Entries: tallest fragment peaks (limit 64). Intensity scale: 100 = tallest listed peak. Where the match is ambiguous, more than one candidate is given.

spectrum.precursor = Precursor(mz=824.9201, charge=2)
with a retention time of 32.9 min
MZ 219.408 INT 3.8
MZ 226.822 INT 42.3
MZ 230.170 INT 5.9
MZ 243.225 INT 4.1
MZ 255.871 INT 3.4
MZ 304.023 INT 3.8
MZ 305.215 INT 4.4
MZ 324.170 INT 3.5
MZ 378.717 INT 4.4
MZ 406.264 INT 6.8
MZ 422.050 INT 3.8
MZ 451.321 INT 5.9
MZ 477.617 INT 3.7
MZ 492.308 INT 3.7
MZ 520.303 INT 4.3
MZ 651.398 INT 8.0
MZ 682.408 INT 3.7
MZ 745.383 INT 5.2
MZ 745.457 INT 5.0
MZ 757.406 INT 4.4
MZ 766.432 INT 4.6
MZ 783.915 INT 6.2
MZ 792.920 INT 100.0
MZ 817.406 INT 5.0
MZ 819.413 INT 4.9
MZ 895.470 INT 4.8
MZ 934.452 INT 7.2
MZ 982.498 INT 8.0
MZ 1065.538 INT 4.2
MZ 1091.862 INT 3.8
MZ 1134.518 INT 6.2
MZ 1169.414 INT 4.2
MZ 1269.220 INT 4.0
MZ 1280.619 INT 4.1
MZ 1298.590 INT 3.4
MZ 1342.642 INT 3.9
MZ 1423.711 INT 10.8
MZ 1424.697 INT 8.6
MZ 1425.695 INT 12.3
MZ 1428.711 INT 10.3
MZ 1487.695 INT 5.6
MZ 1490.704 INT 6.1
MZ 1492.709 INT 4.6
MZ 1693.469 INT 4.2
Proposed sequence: [TMTpro]-TNM[Oxidation]SEDEAK[TMTpro]
Conf.: highly likely, 90%
PTMs: a TMTpro tag on the N-terminus, oxidation on M3 and a TMTpro tag on K9
Elemental formula: C55[13C]14H115N13[15N]4O26S
Monoisotopic mass: 1647.8271 Da
Precursor mass error: -0.9 ppm
Explained intensity: 45%
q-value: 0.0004
Source protein: Putative arginase (Bd0356, Q6MQV0)
Organism: Bdellovibrio bacteriovorus
Measured neutral mass: 1647.826 Da
Order taken from the database: E7-A8
Peak annotations: 305.215 [cleaved tag]; 406.264 [b_1]; 451.321 [y_1]; 492.308 [a_2]; 520.303 [b_2]; 651.398 [y_3]; 766.432 [y_4]; 792.920 [prec-64^2]; 819.413 [b_5-64]; 895.470 [y_5]; 982.498 [y_6]; 1065.538 [y_7-64]; 1134.518 [b_8-64]

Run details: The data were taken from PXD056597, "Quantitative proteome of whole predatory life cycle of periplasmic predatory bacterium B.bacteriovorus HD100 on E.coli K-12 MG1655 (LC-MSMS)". The specimen is from Bdellovibrio bacteriovorus HD100. Experimental condition: strain: HD100 and K-12 MG1655; material: cell pellet; genotype: wild type; medium: Ca/HEPES buffer. Proteins were subjected to digestion with trypsin. Spectra were acquired on Orbitrap Fusion Lumos.